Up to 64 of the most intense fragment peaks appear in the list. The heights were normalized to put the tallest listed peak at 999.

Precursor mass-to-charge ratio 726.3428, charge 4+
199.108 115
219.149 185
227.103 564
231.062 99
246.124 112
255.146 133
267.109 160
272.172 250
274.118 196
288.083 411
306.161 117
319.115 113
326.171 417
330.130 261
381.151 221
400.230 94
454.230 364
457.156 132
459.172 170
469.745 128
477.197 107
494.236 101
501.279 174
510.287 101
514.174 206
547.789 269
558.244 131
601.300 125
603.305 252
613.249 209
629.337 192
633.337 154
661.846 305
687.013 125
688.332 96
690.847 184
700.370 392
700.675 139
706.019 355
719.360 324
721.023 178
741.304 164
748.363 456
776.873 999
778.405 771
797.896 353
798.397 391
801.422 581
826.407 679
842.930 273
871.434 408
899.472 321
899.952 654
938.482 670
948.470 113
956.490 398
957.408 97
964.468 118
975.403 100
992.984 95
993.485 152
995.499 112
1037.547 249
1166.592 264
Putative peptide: (cam)-DDPEVQFSWFVDDVEVHTAQTQPR
Match confidence: 25%
Other possibilities: DD(cam)PEVQFSWFVDDVEVHTAQTQPR (confidence 15%); D(cam)DPEVQFSWFVDDVEVHTAQTQPR (confidence 15%); DDPE(cam)VQFSWFVDDVEVHTAQTQPR (confidence 15%)
Observed mass: 2901.342 Da
Marked peaks (best match): y8+ (938.482); y7+ (801.422); y13++ (748.363); internal-PEV (326.171); b2+ (288.083); y15++ (871.434); y6+ (700.370); y14++ isotope (798.397); internal-PEVQ (454.230); y14++ (797.896); y10+ (1166.592); internal-VDD (330.130); y2+ (272.172); y9+ (1037.547); b5+ (613.249); b4+ (514.174); y5+ (629.337); y12++ (690.847); y4+ (501.279); internal-DDVE (459.172); b6+ (741.304); y11++ (633.337); y2-NH3+ (255.146); y8++ (469.745); internal-PEVQF (601.300); y16++ (964.468); internal-FVDD (477.197); b8+ (975.403); internal-PEVQFS (688.332); y3+ (400.230)

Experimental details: Organism(s): Homo sapiens. HepG2 cells transfected with Flag/SBP-PHF2; anti-Flag or streptavidin affinity pull-down; SDS-PAGE, in-gel reduction, alkylation and trypsin digestion; nanoLC (Easy nLC-1000) Q Exactive, data-dependent top-20 MS/MS, 70 min gradient. The sample: strain: HepG2; material: cells; genotype: overexpression of Flag/SBP-tagged PHF2; extract: anti-Flag affinity pull-down; treatment: bait: Flag/SBP-PHF2. Digestion was done with trypsin. For these measurements the instrument was Q Exactive and fragmentation was done by HCD.